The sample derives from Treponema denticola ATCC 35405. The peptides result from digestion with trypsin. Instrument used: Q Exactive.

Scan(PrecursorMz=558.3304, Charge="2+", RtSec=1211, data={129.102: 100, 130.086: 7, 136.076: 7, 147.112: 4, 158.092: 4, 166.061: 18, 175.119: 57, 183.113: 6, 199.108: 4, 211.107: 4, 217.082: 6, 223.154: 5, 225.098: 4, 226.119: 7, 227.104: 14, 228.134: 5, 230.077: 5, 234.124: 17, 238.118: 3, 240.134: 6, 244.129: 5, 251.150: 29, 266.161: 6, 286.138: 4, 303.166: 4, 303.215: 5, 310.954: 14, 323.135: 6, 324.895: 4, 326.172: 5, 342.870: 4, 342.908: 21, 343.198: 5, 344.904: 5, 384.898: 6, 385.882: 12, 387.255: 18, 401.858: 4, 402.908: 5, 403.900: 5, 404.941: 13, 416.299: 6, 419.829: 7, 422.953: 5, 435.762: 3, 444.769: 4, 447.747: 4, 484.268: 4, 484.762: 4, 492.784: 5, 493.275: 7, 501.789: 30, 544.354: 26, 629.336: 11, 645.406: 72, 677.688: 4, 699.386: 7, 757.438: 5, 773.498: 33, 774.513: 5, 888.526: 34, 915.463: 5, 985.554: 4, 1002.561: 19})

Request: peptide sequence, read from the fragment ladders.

Given a precursor m/z of 558.3304 and a charge of 2+, the neutral mass equals 1114.646 Da.

Reading the y ions from the C-terminus, with water plus a proton (19.018) as the start:
y1 175.119: +156.101 = R
y2 303.215: +128.096 = K
y3 416.299: +113.084 = L/I
y4 544.354: +128.055 = Q
y5 645.406: +101.052 = T
y6 773.498: +128.092 = K
y7 888.526: +115.028 = D
y8 1002.561: +114.035 = N
From the end of the y ladder to the whole peptide (MH+): 113.09 = L/I

The match is the peptide INDKTQLKR. Its calculated mass is 1114.646 Da. Note that the steps do not separate L from I.

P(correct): 99%
Annotated peaks: [(158.09, "y1-NH3"), (175.12, "y1"), (211.11, "b2-NH3"), (228.13, "b2"), (230.08, "int. ND"), (244.13, "int. DK"), (303.22, "y2"), (343.20, "int. TQL"), (387.26, "y6^2"), (416.30, "y3"), (435.76, "y7-H2O^2"), (444.77, "y7^2"), (492.78, "y8-H2O^2"), (493.28, "y8-NH3^2"), (501.79, "y8^2"), (544.35, "y4"), (645.41, "y5"), (773.50, "y6"), (888.53, "y7"), (985.55, "y8-NH3"), (1002.56, "y8")]